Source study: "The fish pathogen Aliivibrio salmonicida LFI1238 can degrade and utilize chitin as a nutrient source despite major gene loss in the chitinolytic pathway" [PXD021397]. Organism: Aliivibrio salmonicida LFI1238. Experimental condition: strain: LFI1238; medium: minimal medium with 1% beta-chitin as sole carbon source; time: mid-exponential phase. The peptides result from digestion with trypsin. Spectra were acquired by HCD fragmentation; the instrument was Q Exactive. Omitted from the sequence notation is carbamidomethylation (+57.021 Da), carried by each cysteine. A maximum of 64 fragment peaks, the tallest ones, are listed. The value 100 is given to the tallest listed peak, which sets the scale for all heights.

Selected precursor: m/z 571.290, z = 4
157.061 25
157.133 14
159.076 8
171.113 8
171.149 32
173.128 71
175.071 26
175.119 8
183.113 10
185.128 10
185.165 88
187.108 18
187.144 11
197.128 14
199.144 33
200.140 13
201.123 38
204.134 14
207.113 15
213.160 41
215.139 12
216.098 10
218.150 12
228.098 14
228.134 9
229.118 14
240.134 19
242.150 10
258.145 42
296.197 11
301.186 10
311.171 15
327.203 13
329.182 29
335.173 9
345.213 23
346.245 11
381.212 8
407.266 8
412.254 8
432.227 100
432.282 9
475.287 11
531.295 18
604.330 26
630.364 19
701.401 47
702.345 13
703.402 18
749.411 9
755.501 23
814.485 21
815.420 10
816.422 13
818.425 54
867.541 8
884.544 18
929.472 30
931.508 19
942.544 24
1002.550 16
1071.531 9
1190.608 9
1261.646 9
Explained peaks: y2 +AK at 218.150, y3 +K at 346.245, y4 +E at 475.287, y5 +E at 604.330, y6 +V at 703.402, y7 +D at 818.425, y8 +I at 931.508, y8^3+ at 311.171, y9 +A at 1002.550, y11 +GM at 1190.608, y12 +A at 1261.646, b2 +SS at 175.071, y2-H2O at 200.140, y2-NH3 at 201.123, b2-H2O at 157.061, b3-H2O at 228.098, int(SAG) at 216.098, int(LAG) at 242.150
Plausible peptides: {"SSAGSFGADKLAGMAIDVEEKAK": 0.99}
Mods: none; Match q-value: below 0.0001; Source protein: Phosphorelay protein LuxU (luxU, B6EGI0); Residues: 58-80; Protein's organism: Aliivibrio salmonicida; Neutral mass: 2281.131 Da
Likely interfering peptide: SLGAIAVVPMGK (2+, m/z 571.83): y2 at 204.134, b3 at 258.145, b4 at 329.182, y3 at 335.173, y4 at 432.227, y5 at 531.295, y6 at 630.364, y7 at 701.401, y8 at 814.485, y10 at 942.544